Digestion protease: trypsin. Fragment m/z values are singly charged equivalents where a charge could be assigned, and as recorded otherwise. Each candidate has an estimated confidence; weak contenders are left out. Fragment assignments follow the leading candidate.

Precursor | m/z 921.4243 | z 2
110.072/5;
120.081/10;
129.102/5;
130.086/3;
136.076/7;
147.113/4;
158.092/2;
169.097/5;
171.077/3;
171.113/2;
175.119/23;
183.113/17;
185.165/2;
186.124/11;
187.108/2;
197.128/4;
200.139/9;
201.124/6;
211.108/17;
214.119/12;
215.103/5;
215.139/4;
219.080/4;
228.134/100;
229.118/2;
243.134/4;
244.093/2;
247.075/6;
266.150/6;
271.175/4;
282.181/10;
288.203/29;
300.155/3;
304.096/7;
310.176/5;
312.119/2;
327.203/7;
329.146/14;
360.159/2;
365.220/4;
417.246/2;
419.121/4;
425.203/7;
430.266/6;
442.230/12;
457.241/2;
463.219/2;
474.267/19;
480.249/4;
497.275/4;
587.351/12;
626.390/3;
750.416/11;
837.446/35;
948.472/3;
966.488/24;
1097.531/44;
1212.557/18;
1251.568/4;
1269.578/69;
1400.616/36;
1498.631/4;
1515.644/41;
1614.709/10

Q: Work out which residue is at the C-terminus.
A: Residue: arginine (R).

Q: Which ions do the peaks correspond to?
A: b2 = 228.134; y11 = 1269.578; y9 = 1097.531; y13 = 1515.644; y12 = 1400.616; y7 = 837.446; y2 = 288.203; y8 = 966.488; y1 = 175.119; y4 = 474.267; y10 = 1212.557; b2-NH3 = 211.108; internal NVD = 329.146; y5 = 587.351; b4 = 442.230; internal NV = 214.119; y6 = 750.416; internal NV-CO = 186.124; y14 = 1614.709; a2 = 200.139; immonium Y = 136.076; b3 = 327.203; internal DMG = 304.096; b4-NH3 = 425.203; internal DM = 247.075; b3-NH3 = 310.176; internal VD = 215.103; internal EL-CO = 215.139; internal DM-CO = 219.080; y2-NH3 = 271.175; internal EL = 243.134; y11-H2O = 1251.568; y13-NH3 = 1498.631; internal DMGD = 419.121; y8-H2O = 948.472; internal LGE = 300.155; y1-NH3 = 158.092; internal YLGE = 463.219; y4-NH3 = 457.241; internal LG = 171.113; y3 = 417.246; internal VD-CO = 187.108

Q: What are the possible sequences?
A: LNVDMGDMESYLGELR
P(correct): 0.99

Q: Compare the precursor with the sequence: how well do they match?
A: The calculated value is m/z 921.4240, and the resulting error is +0.3 ppm.

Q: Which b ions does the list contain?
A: b2, b3 and b4.

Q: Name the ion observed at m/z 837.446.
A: The peak at m/z 837.446 is the ion y7, which here means the last 7 residues (SYLGELR), charge 1+.

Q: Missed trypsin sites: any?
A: None were missed.